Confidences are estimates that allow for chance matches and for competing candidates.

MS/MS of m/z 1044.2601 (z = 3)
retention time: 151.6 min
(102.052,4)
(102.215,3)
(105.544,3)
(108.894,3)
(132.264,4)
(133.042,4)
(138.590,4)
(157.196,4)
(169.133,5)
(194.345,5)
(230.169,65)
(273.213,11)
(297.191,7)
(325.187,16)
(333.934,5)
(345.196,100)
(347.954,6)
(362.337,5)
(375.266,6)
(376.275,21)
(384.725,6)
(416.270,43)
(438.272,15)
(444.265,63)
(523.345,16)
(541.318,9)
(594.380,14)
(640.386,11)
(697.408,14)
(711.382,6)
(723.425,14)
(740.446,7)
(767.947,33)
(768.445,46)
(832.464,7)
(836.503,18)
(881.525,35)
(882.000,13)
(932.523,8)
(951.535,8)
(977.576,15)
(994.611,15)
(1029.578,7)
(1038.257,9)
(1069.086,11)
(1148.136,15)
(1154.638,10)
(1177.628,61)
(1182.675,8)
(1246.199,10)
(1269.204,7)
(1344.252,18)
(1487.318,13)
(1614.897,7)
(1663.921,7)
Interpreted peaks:
376.275 y1
523.345 y2
594.380 y3
723.425 y4
836.503 y5
951.535 y6
1177.628 y8
767.947 y9++
1663.921 y10
832.464 y10++
882.000 y11++
932.523 y12++
1069.086 y14++
1246.199 y18++
1344.252 y20++
345.196 b1
444.265 b2
541.318 b3
640.386 b4
697.408 b5
768.445 b6
881.525 b7
994.611 b8
1154.638 b9
977.576 b14++
1148.136 b17++
1269.204 b19++
416.270 a2
740.446 a6
1038.257 precursor-H2O+++
325.187 internal PVGA
438.272 internal PVGAI
133.042 immonium C(cam)
230.169 intact tag
Peptide call: (+229.16)-DVPVGAIIC(+57.02)ITVEK(+229.16)PEDIEAFK(+229.16) [99%]
PTMs: a TMT 6/10/11-plex tag on the N-terminus, carbamidomethylation on C9, a TMT 6/10/11-plex tag on K14 and a TMT 6/10/11-plex tag on K22
Molecular formula: C134[13C]12H239N28[15N]3O41S
Error: -0.6 ppm
Backbone bonds with an ion: 20 of 21
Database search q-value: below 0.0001
Neutral mass: 3129.758 Da
Order taken from the database: P15-E16

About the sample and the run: Species: Felis catus. Experimental condition: material: kidney cortex. Digestion enzyme: trypsin. The data come from Orbitrap Fusion Lumos.